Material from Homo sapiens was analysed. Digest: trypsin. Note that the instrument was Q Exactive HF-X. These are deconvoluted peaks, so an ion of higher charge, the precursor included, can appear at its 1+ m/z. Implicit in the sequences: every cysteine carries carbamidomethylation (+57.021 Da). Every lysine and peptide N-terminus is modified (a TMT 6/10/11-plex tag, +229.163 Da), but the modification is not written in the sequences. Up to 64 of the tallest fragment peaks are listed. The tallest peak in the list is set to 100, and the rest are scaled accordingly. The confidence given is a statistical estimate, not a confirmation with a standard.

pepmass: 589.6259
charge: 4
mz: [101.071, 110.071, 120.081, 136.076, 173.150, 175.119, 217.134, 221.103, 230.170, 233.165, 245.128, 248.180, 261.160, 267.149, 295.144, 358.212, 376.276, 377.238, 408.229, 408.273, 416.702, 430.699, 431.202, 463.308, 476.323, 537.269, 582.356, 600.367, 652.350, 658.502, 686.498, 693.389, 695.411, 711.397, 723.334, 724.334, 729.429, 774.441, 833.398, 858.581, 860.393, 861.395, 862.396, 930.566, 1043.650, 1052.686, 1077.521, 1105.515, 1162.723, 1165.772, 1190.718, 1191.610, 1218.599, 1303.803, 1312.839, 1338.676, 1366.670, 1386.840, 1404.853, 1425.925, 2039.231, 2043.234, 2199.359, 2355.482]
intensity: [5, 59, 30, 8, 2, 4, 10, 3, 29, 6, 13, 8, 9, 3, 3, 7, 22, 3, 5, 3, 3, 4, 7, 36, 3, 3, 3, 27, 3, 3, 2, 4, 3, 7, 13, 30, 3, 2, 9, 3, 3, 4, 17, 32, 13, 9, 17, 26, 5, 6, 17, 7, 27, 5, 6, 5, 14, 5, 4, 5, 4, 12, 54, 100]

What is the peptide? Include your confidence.
KVEDLFLTFAKK
ID confidence: 99%

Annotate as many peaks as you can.
376.276 y1
476.323 y4++
1052.686 y5
1165.772 y6
1312.839 y7
1425.925 y8
686.498 b2
408.273 b3++
930.566 b4
1043.650 b5
1190.718 b6
1303.803 b7
1404.853 b8
1386.840 b8-H2O
658.502 a2
1162.723 a6
2355.482 precursor
120.081 immonium F
230.170 intact tag

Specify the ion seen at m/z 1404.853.
m/z 1404.853 = b8; the first 8 residues (KVEDLFLT), charge 1+.

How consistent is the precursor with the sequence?
The calculated m/z is 589.6260, so the error is -0.2 ppm.

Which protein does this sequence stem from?
Spectrin alpha chain, non-erythrocytic 1 (SPTAN1, Q13813), residues 2088 to 2099.